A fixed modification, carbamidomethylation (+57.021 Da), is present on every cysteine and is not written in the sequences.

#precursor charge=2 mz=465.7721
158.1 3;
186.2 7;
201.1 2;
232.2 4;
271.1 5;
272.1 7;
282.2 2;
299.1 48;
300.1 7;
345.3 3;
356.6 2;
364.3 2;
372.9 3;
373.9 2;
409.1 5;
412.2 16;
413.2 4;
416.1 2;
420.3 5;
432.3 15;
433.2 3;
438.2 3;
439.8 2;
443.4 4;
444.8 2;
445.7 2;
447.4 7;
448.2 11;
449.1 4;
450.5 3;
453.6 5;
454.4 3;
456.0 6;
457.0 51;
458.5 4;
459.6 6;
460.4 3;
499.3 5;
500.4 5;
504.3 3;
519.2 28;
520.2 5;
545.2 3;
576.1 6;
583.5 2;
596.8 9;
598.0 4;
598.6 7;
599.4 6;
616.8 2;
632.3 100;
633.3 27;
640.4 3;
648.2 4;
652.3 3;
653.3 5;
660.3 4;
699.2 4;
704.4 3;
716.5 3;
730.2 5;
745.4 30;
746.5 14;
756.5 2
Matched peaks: 232.2 (y2 +GR), 345.3 (y3 +L), 432.3 (y4 +S), 519.2 (y5 +S), 632.3 (y6 +L), 745.4 (y7 +I), 299.1 (b3 +NAI), 412.2 (b4 +L), 499.3 (b5 +S), 756.5 (b8 +SLG), 282.2 (b3-NH3), 271.1 (a3), 457.0 (prec-H2O++), 413.2 (b4 isotope), 433.2 (y4 isotope), 520.2 (y5 isotope), 633.3 (y6 isotope), 746.5 (y7 isotope)
Candidate peptides:
* NAILSSLGR 0.99
Modifications: none; Elemental formula: C39H71N13O13; Calculated mass: 929.5294 Da; Explained intensity: 65%; Cleavages seen: 7 of 8; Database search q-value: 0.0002; Protein: Aminotransferase class I/classII large domain-containing protein (KP509_02G073800, A0A8T2VFF9); Location: 393-401; Observed mass: 929.530 Da

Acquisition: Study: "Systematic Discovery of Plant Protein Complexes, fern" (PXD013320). The sample comes from Ceratopteris richardii. Frozen fronds powdered, extracted in Tris/NaCl/NP40 buffer, fractionated by SEC (BioSep SEC-s4000), SP3 bead digestion with trypsin, C18 desalting, Orbitrap Fusion data-dependent CID, 75 min gradient. Sample details: run type: fraction series; material: frond extract; extract: native extract, size exclusion chromatography. Digest: trypsin. Instrument = Orbitrap Fusion. The fragment scans are low resolution (about ±0.5 m/z).